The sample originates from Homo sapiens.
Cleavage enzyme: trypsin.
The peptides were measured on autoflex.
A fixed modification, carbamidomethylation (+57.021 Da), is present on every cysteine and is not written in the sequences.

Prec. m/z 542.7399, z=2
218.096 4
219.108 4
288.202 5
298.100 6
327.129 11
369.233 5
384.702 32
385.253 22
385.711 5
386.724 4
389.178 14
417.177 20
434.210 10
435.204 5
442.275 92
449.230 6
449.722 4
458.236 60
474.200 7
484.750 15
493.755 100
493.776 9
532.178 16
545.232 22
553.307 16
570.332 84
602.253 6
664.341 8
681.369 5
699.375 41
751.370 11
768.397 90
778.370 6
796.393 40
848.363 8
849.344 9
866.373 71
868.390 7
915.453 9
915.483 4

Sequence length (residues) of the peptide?
The peptide is 9 residues long.

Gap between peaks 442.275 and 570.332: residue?
The distance between the peaks is 128.057, which fits the residue mass of glutamine (Q), 128.059.

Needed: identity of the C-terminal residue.
R = arginine.

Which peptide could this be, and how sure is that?
AFS(+79.97)EQGPLR
Estimated probability: 0.99
Could also be: none

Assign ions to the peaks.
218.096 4 unassigned
219.108 4 unassigned
288.202 5 y2
298.100 6 unassigned
327.129 11 unassigned
369.233 5 unassigned
384.702 32 y7-H3PO4++
385.253 22 y3
385.711 5 unassigned
386.724 4 unassigned
389.178 14 unassigned
417.177 20 b4-H3PO4
434.210 10 unassigned
435.204 5 unassigned
442.275 92 y4
449.230 6 unassigned
449.722 4 unassigned
458.236 60 y8-H3PO4++
474.200 7 unassigned
484.750 15 unassigned
493.755 100 precursor-H3PO4++
493.776 9 unassigned
532.178 16 unassigned
545.232 22 b5-H3PO4
553.307 16 y5-NH3
570.332 84 y5
602.253 6 b6-H3PO4
664.341 8 unassigned
681.369 5 y6-H2O
699.375 41 y6
751.370 11 unassigned
768.397 90 y7-H3PO4
778.370 6 unassigned
796.393 40 unassigned
848.363 8 y7-H2O
849.344 9 y7-NH3
866.373 71 y7
868.390 7 unassigned
915.453 9 unassigned
915.483 4 unassigned